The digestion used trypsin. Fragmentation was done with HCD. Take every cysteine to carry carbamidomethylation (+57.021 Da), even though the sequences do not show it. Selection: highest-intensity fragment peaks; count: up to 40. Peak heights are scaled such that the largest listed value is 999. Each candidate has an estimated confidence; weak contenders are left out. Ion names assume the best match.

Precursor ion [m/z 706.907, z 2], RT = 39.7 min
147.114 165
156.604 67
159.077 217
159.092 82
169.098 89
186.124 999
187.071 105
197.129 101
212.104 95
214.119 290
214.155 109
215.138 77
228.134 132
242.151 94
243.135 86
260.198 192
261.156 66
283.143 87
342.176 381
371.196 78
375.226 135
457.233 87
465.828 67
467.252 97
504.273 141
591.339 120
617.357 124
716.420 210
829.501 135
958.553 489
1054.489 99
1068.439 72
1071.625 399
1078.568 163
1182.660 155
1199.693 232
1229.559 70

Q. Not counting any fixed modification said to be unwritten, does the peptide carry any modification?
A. No reportable modification.

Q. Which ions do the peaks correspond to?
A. 147.114 y1, 260.198 y2, 375.226 y3, 504.273 y4, 617.357 y5, 716.420 y6, 829.501 y7, 958.553 y8, 1071.625 y9, 1199.693 y10, 214.119 b2, 342.176 b3, 1182.660 y10-NH3, 591.339 y10-H2O++, 186.124 a2, 214.155 QI-CO internal, 215.138 IE-CO internal, 228.134 VQ internal, 242.151 QI internal, 243.135 IE internal, 371.196 QIE internal, 457.233 VLED internal

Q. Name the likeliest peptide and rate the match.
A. {"NVQIEIVLEDLK": 0.99}

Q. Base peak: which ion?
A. The peak at m/z 186.124 belongs to a2, i.e. the first 2 residues (NV), charge 1+, minus CO.

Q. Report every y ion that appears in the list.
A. y1, y2, y3, y4, y5, y6, y7, y8, y9 and y10.